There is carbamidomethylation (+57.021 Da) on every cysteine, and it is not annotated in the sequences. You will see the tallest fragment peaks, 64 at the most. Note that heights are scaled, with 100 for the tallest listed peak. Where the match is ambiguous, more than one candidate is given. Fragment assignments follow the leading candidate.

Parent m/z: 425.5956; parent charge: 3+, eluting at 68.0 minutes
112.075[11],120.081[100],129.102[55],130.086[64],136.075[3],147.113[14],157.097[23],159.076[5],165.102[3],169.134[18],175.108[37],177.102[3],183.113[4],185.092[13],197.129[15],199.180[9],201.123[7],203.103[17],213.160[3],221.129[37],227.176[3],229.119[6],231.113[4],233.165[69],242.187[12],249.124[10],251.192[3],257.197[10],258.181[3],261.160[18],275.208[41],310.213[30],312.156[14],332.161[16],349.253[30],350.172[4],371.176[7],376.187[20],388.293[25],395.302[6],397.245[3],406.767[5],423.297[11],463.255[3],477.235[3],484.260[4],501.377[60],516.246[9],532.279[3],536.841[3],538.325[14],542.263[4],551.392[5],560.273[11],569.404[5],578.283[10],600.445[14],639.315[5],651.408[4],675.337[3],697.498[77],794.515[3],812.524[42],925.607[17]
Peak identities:
y1: 147.113
y2: 275.208
y3: 388.293
y4: 501.377
y4++: 251.192
y5: 600.445
y6: 697.498
y6++: 349.253
y7: 812.524
y7++: 406.767
y8: 925.607
y9++: 536.841
b2: 203.103
b3: 350.172
b4: 463.255
b5: 578.283
b6: 675.337
y1-H2O: 129.102
y1-NH3: 130.086
y2-H2O: 257.197
y2-NH3: 258.181
y7-H2O: 794.515
b2-H2O: 185.092
b3-H2O: 332.161
b5-H2O: 560.273
a2: 175.108
internal PV-CO: 169.134
internal PV: 197.129
internal LI-CO: 199.180
internal LD-CO: 201.123
internal VL: 213.160
internal TF-CO: 221.129
internal LI: 227.176
internal LD: 229.119
internal TF-H2O: 231.113
internal FL-CO: 233.165
internal IK: 242.187
internal TF: 249.124
internal FL: 261.160
internal PVL: 310.213
internal DPV: 312.156
internal FLD: 376.187
internal PVLI: 423.297
internal TFLD: 477.235
internal PVLIK: 551.392
imm F: 120.081
ID: TTFLDPVLIKK
Certainty: 99%
Other possibilities: none
PTMs: none; Monoisotopic mass: 1273.7646 Da; Precursor mass error: +0.3 ppm; Bonds covered: 9 of 10; Source protein: Germin-like protein (KIW84_045737, A0A9D4XNZ2); Position in protein: 210-220; Species: Pisum sativum

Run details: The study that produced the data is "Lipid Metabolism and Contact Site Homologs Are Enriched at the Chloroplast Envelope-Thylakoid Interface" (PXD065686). The origin of the sample is Lathyrus oleraceus. The protein sample was treated with trypsin for digestion. What were the spectra measured on? Orbitrap Eclipse.